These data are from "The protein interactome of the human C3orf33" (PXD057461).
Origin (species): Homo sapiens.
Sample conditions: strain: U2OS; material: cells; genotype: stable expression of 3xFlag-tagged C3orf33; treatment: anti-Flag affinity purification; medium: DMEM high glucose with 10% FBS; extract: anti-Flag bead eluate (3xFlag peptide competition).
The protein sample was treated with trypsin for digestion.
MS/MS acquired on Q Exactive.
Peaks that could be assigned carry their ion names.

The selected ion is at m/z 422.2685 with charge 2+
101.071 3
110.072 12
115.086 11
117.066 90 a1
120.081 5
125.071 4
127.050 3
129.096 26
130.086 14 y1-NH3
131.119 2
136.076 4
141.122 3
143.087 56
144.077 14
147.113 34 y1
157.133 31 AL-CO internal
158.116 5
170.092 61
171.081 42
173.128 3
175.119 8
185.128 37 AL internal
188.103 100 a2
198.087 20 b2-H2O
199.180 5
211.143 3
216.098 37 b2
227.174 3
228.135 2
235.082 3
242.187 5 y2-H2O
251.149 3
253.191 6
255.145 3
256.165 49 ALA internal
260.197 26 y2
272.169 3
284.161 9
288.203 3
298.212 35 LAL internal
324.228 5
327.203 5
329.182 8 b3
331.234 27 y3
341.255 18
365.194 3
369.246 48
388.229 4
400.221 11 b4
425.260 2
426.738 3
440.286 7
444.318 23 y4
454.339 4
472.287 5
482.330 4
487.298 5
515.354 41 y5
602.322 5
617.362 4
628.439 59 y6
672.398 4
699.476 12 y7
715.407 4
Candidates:
- [Carbamidomethyl]-SALALAIK (confidence 85%)
Mods: carbamidomethylation on the N-terminus | Chemical formula: C38H70N10O11 | Theoretical neutral mass: 842.5226 Da | Cleavages seen: 7 of 7 | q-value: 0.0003 | Organism: Homo sapiens | Precursor neutral mass: 842.522 Da